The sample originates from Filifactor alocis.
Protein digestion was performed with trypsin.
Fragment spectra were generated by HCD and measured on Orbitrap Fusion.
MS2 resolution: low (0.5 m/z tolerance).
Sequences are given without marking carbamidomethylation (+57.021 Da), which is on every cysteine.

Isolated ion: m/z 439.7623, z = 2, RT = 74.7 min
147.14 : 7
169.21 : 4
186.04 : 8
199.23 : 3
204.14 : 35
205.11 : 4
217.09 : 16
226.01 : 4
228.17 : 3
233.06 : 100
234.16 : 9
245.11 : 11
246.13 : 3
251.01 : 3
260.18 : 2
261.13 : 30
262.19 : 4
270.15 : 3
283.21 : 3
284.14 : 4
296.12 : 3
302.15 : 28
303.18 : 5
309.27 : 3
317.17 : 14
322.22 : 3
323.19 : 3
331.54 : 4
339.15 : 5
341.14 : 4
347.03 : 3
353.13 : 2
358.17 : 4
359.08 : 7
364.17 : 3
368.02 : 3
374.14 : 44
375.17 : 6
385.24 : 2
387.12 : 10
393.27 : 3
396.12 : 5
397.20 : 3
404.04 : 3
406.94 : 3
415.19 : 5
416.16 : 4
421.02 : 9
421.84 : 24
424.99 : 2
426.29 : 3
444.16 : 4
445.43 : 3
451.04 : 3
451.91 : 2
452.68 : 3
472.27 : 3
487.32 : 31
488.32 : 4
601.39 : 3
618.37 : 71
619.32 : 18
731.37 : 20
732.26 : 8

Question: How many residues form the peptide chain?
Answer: Its length is 8 residues.

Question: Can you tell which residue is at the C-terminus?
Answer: The residue is lysine (K).

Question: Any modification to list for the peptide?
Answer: No reportable modification.

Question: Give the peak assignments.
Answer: 147.14 [y1 +K], 204.14 [y2 +G], 317.17 [y3 +L], 374.14 [y4 +G], 487.32 [y5 +I], 618.37 [y6 +M], 731.37 [y7 +L], 261.13 [b2 +FL], 233.06 [a2], 364.17 [a3], 488.32 [y5+i], 619.32 [y6+i]

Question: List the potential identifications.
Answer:
1. FLMIGLGK	confident, 99%

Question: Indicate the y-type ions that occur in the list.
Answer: y1, y2, y3, y4, y5, y6 and y7.

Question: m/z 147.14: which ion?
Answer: That's y1 at m/z 147.14, in other words the last residue (K), charge 1+.

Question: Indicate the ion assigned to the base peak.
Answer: The ion a2 accounts for m/z 233.06: the first 2 residues (FL), charge 1+, minus CO.

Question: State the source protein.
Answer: UDP-N-acetylmuramoylalanine--D-glutamate ligase (murD, D6GRV0), residues 7 to 14.